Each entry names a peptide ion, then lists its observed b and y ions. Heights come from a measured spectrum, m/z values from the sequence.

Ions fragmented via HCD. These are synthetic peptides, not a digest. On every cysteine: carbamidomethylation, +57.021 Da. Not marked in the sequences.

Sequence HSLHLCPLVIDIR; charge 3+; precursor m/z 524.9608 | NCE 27
1) [175.119, 4%] <y1>
2) [225.098, 4%] <b2>
3) [238.124, 6%] <b4^2>
4) [288.203, 100%] <y2>
5) [294.666, 12%] <b5^2>
6) [308.195, 1%] <y5^2>
7) [338.182, 4%] <b3>
8) [374.682, 75%] <b6^2>
9) [403.230, 6%] <y3>
10) [413.263, 37%] <y7^2>
11) [423.208, 14%] <b7^2>
12) [475.241, 26%] <b4>
13) [479.750, 47%] <b8^2>
14) [493.279, 14%] <y8^2>
15) [516.314, 29%] <y4>
16) [529.284, 31%] <b9^2>
17) [549.821, 1%] <y9^2>
18) [585.826, 3%] <b10^2>
19) [588.325, 23%] <b5>
20) [615.382, 42%] <y5>
21) [618.350, 2%] <y10^2>
22) [643.340, 23%] <b11^2>
23) [674.892, 2%] <y11^2>
24) [718.408, 9%] <y12^2>
25) [728.466, 12%] <y6>
26) [748.356, 31%] <b6>
27) [825.519, 93%] <y7>
28) [958.493, 6%] <b8>
29) [985.550, 9%] <y8>
30) [1057.561, 3%] <b9>

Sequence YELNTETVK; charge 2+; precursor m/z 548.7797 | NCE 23
1) [147.113, 4%] <y1>
2) [246.181, 1%] <y2>
3) [293.113, 78%] <b2>
4) [347.229, 3%] <y3>
5) [402.727, 3%] <y7^2>
6) [406.197, 8%] <b3>
7) [476.271, 3%] <y4>
8) [520.240, 3%] <b4>
9) [577.319, 8%] <y5>
10) [691.362, 27%] <y6>
11) [804.446, 100%] <y7>
12) [933.489, 14%] <y8>

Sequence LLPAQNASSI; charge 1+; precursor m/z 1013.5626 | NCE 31
1) [219.134, 2%] <y2>
2) [227.175, 7%] <b2>
3) [306.166, 3%] <y3>
4) [324.228, 3%] <b3>
5) [395.265, 3%] <b4>
6) [491.246, 4%] <y5>
7) [523.324, 6%] <b5>
8) [619.305, 10%] <y6>
9) [637.367, 4%] <b6>
10) [690.342, 2%] <y7>
11) [708.404, 7%] <b7>
12) [787.394, 100%] <y8>
13) [795.436, 2%] <b8>
14) [882.468, 3%] <b9>

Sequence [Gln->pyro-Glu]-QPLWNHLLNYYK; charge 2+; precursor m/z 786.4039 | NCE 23
1) [147.113, 66%] <y1>
2) [209.092, 8%] <b2>
3) [310.176, 100%] <y2>
4) [473.239, 49%] <y3>
5) [493.266, 4%] <b8^2>
6) [508.255, 33%] <b4>
7) [532.780, 17%] <y8^2>
8) [550.288, 11%] <b9^2>
9) [587.282, 64%] <y4>
10) [622.298, 13%] <b5>
11) [625.819, 54%] <y9^2>
12) [631.819, 23%] <b10^2>
13) [682.362, 56%] <y10^2>
14) [700.366, 55%] <y5>
15) [759.357, 51%] <b6>
16) [813.451, 48%] <y6>
17) [872.441, 61%] <b7>
18) [950.509, 60%] <y7>
19) [985.525, 53%] <b8>
20) [1064.552, 55%] <y8>
21) [1099.568, 61%] <b9>
22) [1250.632, 5%] <y9>
23) [1262.632, 73%] <b10>
24) [1425.695, 47%] <b11>

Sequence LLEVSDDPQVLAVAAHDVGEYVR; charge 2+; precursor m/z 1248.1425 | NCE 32
1) [175.119, 12%] <y1>
2) [227.175, 48%] <b2>
3) [356.218, 73%] <b3>
4) [437.251, 10%] <y3>
5) [455.286, 10%] <b4>
6) [566.293, 8%] <y4>
7) [623.315, 27%] <y5>
8) [722.383, 71%] <y6>
9) [772.372, 27%] <b7>
10) [837.410, 33%] <y7>
11) [862.460, 81%] <y16^2>
12) [919.973, 19%] <y17^2>
13) [974.469, 50%] <y8>
14) [997.484, 19%] <b9>
15) [1045.506, 54%] <y9>
16) [1070.537, 8%] <y20^2>
17) [1096.552, 15%] <b10>
18) [1116.543, 100%] <y10>
19) [1215.612, 48%] <y11>
20) [1286.649, 67%] <y12>
21) [1399.733, 65%] <y13>
22) [1498.801, 12%] <y14>
23) [1723.913, 29%] <y16>

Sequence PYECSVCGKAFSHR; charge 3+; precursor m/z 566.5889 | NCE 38
1) [175.119, 72%] <y1>
2) [261.123, 37%] <b2>
3) [312.178, 15%] <y2>
4) [373.209, 3%] <y6^2>
5) [390.166, 24%] <b3>
6) [399.210, 32%] <y3>
7) [401.720, 3%] <y7^2>
8) [481.735, 28%] <y8^2>
9) [531.269, 9%] <y9^2>
10) [546.278, 45%] <y4>
11) [550.197, 8%] <b4>
12) [574.785, 14%] <y10^2>
13) [617.315, 100%] <y5>
14) [637.229, 8%] <b5>
15) [654.800, 30%] <y11^2>
16) [719.322, 29%] <y12^2>
17) [736.297, 4%] <b6>
18) [745.410, 19%] <y6>
19) [800.853, 24%] <y13^2>
20) [802.432, 69%] <y7>
21) [962.463, 100%] <y8>
22) [1061.531, 19%] <y9>
23) [1148.563, 26%] <y10>
24) [1308.594, 11%] <y11>

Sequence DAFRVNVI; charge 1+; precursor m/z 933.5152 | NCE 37
1) [187.071, 18%] <b2>
2) [231.170, 6%] <y2>
3) [334.140, 31%] <b3>
4) [490.241, 52%] <b4>
5) [589.309, 7%] <b5>
6) [600.383, 7%] <y5>
7) [703.352, 20%] <b6>
8) [747.451, 6%] <y6>
9) [802.421, 9%] <b7>
10) [818.488, 100%] <y7>

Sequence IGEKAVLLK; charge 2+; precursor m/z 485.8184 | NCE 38
1) [147.113, 100%] <y1>
2) [171.113, 23%] <b2>
3) [260.197, 28%] <y2>
4) [300.155, 6%] <b3>
5) [336.244, 5%] <y6^2>
6) [373.281, 13%] <y3>
7) [400.766, 2%] <y7^2>
8) [428.250, 13%] <b4>
9) [429.276, 19%] <y8^2>
10) [472.349, 12%] <y4>
11) [499.287, 23%] <b5>
12) [543.386, 25%] <y5>
13) [598.356, 50%] <b6>
14) [671.481, 16%] <y6>
15) [711.440, 37%] <b7>
16) [800.524, 8%] <y7>
17) [824.524, 18%] <b8>
18) [857.545, 28%] <y8>

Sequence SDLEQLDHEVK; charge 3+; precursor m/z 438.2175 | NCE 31
1) [147.113, 97%] <y1>
2) [203.066, 100%] <b2>
3) [246.181, 58%] <y2>
4) [256.645, 7%] <y4^2>
5) [316.150, 5%] <b3>
6) [370.701, 9%] <y6^2>
7) [375.224, 10%] <y3>
8) [434.730, 9%] <y7^2>
9) [499.251, 18%] <y8^2>
10) [512.283, 64%] <y4>
11) [555.793, 9%] <y9^2>
12) [627.310, 67%] <y5>
13) [740.394, 68%] <y6>
14) [868.452, 40%] <y7>
15) [997.495, 30%] <y8>

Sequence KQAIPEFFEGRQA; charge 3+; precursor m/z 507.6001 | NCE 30
1) [218.114, 2%] <y2>
2) [257.161, 3%] <b2>
3) [269.671, 7%] <b5^2>
4) [328.198, 3%] <b3>
5) [334.192, 3%] <b6^2>
6) [354.177, 19%] <y6^2>
7) [374.215, 2%] <y3>
8) [407.727, 3%] <b7^2>
9) [427.711, 5%] <y7^2>
10) [431.236, 85%] <y4>
11) [441.282, 54%] <b4>
12) [538.335, 3%] <b5>
13) [540.759, 7%] <y9^2>
14) [560.279, 100%] <y5>
15) [652.343, 1%] <b11^2>
16) [667.377, 65%] <b6>
17) [707.347, 62%] <y6>
18) [814.446, 38%] <b7>
19) [854.416, 15%] <y7>
20) [961.514, 4%] <b8>
21) [983.458, 2%] <y8>

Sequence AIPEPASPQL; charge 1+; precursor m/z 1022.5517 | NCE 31
1) [260.160, 5%] <y2>
2) [282.181, 2%] <b3>
3) [357.213, 92%] <y3>
4) [411.224, 3%] <b4>
5) [444.245, 28%] <y4>
6) [612.335, 100%] <y6>
7) [666.346, 9%] <b7>
8) [741.378, 1%] <y7>
9) [838.430, 59%] <y8>
10) [951.515, 1%] <y9>

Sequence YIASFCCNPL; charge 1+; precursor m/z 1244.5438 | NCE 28
1) [229.155, 79%] <y2>
2) [277.155, 18%] <b2>
3) [343.198, 37%] <y3>
4) [503.228, 23%] <y4>
5) [582.292, 16%] <b5>
6) [663.259, 53%] <y5>
7) [742.323, 31%] <b6>
8) [810.327, 30%] <y6>
9) [897.359, 16%] <y7>
10) [902.354, 41%] <b7>
11) [968.396, 17%] <y8>
12) [1016.396, 100%] <b8>

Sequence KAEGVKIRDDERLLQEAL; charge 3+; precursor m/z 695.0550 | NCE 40
1) [132.102, 76%] <y1>
2) [200.139, 29%] <b2>
3) [203.139, 41%] <y2>
4) [329.182, 47%] <b3>
5) [460.240, 12%] <y4>
6) [485.272, 12%] <b5>
7) [621.328, 12%] <b11^2>
8) [699.378, 12%] <b12^2>
9) [735.899, 18%] <y12^2>
10) [799.947, 18%] <y13^2>
11) [812.462, 24%] <b14^2>
12) [842.509, 29%] <y7>
13) [877.992, 82%] <y15^2>
14) [942.513, 41%] <y16^2>
15) [971.552, 100%] <y8>
16) [978.031, 100%] <y17^2>
17) [1086.579, 18%] <y9>
18) [1201.606, 12%] <y10>

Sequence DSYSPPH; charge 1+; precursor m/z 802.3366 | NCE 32
1) [156.077, 30%] <y1>
2) [253.130, 22%] <y2>
3) [350.182, 100%] <y3>
4) [366.130, 4%] <b3>
5) [437.214, 11%] <y4>
6) [453.162, 5%] <b4>
7) [550.214, 4%] <b5>
8) [647.267, 2%] <b6>
9) [687.310, 3%] <y6>